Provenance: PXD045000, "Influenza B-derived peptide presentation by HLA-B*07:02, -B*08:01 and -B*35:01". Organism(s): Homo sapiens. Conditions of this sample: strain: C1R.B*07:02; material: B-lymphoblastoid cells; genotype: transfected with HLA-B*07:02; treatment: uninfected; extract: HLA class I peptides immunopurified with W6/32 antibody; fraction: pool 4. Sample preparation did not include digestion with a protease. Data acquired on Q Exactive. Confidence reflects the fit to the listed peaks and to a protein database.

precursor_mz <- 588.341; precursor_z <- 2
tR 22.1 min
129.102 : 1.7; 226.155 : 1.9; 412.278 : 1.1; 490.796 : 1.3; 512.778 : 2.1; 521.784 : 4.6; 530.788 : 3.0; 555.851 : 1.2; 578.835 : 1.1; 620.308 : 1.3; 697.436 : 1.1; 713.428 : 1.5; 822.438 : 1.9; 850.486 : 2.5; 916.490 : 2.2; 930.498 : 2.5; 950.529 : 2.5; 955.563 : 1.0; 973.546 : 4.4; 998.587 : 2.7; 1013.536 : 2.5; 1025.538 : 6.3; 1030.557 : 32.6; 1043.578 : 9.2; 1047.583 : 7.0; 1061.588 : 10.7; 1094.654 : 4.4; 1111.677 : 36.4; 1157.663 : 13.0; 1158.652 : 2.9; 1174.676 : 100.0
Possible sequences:
1) KPKSAGKFEAL (near certain)
Formula: C54H90N14O15
Theoretical neutral mass: 1174.6710 Da
Share of listed intensity explained: 19%
Taxon: Homo sapiens
Annotation: 822.44 = y8+, 950.53 = y9+, 1047.58 = y10+, 226.16 = b2+, 697.44 = b7+, 973.55 = b9+, 1030.56 = y10-NH3+